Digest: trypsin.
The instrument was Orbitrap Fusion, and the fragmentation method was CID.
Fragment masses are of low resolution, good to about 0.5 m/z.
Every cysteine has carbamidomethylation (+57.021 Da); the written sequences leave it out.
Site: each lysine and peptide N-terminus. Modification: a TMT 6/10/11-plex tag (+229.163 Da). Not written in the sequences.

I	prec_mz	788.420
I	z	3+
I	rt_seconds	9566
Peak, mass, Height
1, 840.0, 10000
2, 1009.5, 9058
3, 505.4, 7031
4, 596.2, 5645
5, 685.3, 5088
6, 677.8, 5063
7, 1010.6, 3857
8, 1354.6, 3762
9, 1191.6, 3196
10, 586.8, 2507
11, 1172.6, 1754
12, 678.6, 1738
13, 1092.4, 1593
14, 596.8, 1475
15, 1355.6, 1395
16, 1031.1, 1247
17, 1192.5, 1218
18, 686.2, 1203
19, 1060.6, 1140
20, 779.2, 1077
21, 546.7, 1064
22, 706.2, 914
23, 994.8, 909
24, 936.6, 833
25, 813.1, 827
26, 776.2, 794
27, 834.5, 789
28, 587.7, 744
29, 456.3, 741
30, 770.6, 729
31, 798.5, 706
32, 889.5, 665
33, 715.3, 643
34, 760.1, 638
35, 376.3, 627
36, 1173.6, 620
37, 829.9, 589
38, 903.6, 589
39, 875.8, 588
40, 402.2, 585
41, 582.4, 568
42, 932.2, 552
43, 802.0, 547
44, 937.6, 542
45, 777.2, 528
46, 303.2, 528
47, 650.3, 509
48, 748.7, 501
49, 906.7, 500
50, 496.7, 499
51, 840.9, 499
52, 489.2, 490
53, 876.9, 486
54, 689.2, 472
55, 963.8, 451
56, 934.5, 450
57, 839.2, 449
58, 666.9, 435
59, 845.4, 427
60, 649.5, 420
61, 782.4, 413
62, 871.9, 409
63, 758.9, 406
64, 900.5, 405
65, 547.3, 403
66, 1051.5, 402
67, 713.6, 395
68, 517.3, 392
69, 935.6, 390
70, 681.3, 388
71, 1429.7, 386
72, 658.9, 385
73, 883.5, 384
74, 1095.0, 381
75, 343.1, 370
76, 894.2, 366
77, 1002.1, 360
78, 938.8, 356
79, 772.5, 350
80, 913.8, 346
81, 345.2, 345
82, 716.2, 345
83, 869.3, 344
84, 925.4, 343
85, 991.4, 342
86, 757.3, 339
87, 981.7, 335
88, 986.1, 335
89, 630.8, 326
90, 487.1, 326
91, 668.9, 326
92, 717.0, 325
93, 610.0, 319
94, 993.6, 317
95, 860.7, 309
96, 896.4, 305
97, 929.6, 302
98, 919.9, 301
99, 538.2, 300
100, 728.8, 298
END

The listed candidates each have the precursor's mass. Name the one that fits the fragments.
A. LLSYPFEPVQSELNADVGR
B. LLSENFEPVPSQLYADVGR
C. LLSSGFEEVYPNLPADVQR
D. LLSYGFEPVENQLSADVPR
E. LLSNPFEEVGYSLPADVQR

LLSSGFEEVYPNLPADVQR, option C. The b and y ion matches total 6 for A, 6 for B, 18 for C, 6 for D and 10 for E.

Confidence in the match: 99%
Labelled peaks:
303.2 y2
402.2 y3
456.3 b2
505.4 y9++
517.3 y4
546.7 b8++
586.8 y10++
596.2 b9++
677.8 b10++
685.3 y6
686.2 y6 M+1
798.5 y7
834.5 b6
840.0 b13++
1009.5 y9
1010.6 y9 M+1
1031.1 b17++
1092.4 b8
1095.0 b18++
1172.6 y10
1191.6 b9
1192.5 b9 M+1
1354.6 b10
1355.6 b10 M+1